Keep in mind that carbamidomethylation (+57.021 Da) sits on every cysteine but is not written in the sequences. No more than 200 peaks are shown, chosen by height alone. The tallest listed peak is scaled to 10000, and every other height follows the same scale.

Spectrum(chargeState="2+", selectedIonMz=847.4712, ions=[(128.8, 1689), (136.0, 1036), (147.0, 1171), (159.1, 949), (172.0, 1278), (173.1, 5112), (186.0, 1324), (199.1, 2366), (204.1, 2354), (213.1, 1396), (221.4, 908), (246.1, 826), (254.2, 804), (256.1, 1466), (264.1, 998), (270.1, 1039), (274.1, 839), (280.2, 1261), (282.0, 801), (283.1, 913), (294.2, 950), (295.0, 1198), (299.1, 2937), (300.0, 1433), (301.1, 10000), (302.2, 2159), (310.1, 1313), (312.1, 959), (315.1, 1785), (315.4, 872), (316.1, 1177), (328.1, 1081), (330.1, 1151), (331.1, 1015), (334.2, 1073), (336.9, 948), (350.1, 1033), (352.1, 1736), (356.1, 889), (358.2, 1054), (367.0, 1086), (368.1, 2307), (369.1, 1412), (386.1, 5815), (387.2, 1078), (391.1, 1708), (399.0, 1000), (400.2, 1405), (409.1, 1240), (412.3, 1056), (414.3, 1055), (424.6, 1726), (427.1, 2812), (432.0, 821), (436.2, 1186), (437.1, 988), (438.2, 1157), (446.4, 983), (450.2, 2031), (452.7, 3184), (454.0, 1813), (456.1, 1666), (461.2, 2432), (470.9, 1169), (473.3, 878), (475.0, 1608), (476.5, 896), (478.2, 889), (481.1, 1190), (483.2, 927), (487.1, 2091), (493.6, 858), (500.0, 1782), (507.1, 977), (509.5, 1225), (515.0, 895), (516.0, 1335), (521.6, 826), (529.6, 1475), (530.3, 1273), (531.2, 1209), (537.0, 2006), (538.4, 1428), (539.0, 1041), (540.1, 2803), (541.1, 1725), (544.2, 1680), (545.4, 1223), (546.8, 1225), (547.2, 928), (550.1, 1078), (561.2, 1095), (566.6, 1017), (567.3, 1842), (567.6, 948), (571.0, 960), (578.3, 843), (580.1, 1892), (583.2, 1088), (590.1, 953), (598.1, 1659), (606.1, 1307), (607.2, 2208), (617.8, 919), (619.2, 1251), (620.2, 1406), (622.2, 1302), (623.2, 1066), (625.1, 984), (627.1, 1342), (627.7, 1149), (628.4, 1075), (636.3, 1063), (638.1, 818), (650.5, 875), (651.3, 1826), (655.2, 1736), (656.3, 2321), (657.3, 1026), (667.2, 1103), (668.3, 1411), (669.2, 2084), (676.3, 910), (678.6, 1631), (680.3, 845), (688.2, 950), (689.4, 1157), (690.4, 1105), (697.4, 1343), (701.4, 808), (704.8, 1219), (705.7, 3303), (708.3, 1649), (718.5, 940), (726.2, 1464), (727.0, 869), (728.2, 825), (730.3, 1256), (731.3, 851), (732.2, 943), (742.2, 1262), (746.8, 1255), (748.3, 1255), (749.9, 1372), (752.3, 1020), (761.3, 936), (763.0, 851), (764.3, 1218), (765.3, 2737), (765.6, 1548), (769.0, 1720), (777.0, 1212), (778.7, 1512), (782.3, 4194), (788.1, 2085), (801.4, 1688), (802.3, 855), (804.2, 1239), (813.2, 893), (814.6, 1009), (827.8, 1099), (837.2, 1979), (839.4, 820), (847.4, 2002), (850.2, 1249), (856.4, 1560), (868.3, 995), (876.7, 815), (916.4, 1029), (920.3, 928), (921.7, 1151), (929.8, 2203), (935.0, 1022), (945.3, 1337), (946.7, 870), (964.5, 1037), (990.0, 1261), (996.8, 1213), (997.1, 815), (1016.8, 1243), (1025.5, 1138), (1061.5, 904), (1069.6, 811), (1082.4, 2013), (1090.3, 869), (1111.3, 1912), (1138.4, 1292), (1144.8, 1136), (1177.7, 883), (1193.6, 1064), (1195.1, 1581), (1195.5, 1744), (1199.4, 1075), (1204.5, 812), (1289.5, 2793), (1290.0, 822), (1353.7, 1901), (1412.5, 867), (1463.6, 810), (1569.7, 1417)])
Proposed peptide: SINALLGGMLYFLPGK
Chance of being right: 0.99
Theoretical neutral mass: 1692.9273 Da
Precursor mass error: +0.3 ppm
Matched intensity: 16%
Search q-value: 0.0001
Protein match: Methyltransferase type 11 (Tery_3753, Q10Y69)
Species: Trichodesmium erythraeum
Observed mass: 1692.928 Da
Order taken from the database: S1-N3, G8-Y11, F12-L13
Identified fragments: Y immonium 136.0, y1 147.0, a2 173.1, y2 204.1, y3-H2O 283.1, y3 301.1, b3 315.1, a4 358.2, b4 386.1, b4 M+1 387.2, y5-NH3 544.2, y5 561.2, b7-H2O 651.3, b7 669.2, b8-H2O 708.3, b9-H2O 839.4, y9 1025.5, y10 1082.4, y11 1195.5

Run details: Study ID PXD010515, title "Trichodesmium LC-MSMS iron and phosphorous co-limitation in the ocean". The specimen is from Trichodesmium erythraeum IMS101. Conditions of this sample: strain: IMS101. Digestion enzyme: trypsin. The measurements were made on Orbitrap Fusion. Expect fragment mass errors of up to 0.5 m/z.